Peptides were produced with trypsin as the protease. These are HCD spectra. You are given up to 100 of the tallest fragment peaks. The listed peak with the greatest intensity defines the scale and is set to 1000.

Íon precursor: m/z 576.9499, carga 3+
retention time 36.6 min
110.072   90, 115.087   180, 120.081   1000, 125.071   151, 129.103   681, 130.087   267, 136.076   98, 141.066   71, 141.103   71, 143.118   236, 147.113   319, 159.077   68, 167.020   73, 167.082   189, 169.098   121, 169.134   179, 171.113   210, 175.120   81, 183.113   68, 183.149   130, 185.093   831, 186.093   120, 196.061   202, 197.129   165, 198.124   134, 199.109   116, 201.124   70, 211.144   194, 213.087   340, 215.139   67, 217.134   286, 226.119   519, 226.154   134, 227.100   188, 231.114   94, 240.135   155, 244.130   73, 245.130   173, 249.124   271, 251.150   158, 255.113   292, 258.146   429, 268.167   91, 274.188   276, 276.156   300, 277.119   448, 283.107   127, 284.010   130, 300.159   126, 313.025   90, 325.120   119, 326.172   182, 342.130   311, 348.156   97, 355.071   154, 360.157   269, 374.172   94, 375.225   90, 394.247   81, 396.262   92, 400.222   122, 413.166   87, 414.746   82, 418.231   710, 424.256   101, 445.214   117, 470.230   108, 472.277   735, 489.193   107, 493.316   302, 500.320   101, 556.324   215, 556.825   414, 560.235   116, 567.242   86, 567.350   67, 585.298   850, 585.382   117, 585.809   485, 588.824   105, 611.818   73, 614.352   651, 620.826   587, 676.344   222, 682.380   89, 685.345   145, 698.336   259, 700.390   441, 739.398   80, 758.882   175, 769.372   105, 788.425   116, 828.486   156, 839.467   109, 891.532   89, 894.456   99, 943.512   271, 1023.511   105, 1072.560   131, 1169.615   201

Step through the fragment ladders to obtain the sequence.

The uncharged mass of the precursor at m/z 576.9499 (3+) is 1727.828 Da.

Start at 19.018 (water plus a proton) and follow the y series from the C-terminus:
y1 147.113: +128.095 = K
y2 276.156: +129.043 = E
y3 375.225: +99.069 = V
y4 472.277: +97.052 = P
y6 700.390: +228.113 = possibly D + L/I, or E + V, or M + P
y7 828.486: +128.096 = K
y8 943.512: +115.026 = D
y9 1072.560: +129.048 = E
y10 1169.615: +97.055 = P
The gap from the last y ion to the whole peptide (MH+) is 559.22, which corresponds to an unread stretch

In the b series, reading runs from the N-terminus and begins at a proton (1.007):
b2 213.087: +212.080 = possibly D + P
b3 360.157: +147.070 = F
b5 560.235: +200.078 = possibly A + E

That gives [212.080 Da]F[200.078 Da]PEDK[228.113 Da]PVEK; these steps do not settle the rest.

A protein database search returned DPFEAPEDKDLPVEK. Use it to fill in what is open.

212.080: DP, 212.080 by calculation
200.078: EA, 200.080 by calculation
228.113: DL, 228.111 by calculation
Peptide mass: 1727.825 Da (calculated).

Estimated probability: 99%
Fragment matches:
120.081	F immonium
129.103	y1-H2O
130.087	y1-NH3
147.113	y1
185.093	a2
213.087	b2
258.146	y2-H2O
276.156	y2
326.172	int(DLP)
342.130	int(PED)
348.156	int(FEA)
360.157	b3
374.172	int(PFE)
375.225	y3
413.166	int(APED)
414.746	y7 2+
472.277	y4
560.235	b5
567.350	y5-H2O
611.818	y11-H2O 2+
620.826	y11 2+
676.344	y12-H2O 2+
682.380	y6-H2O
685.345	y12 2+
698.336	int(PEDKDL)
700.390	y6
758.882	y13 2+
828.486	y7
943.512	y8
1072.560	y9
1169.615	y10
Probably mixed in: GLEVPKPAVPQPVPSSK/3 at m/z 577.33, with b2 171.113, y4 418.231, y6 614.352, y8 839.467, b9 891.532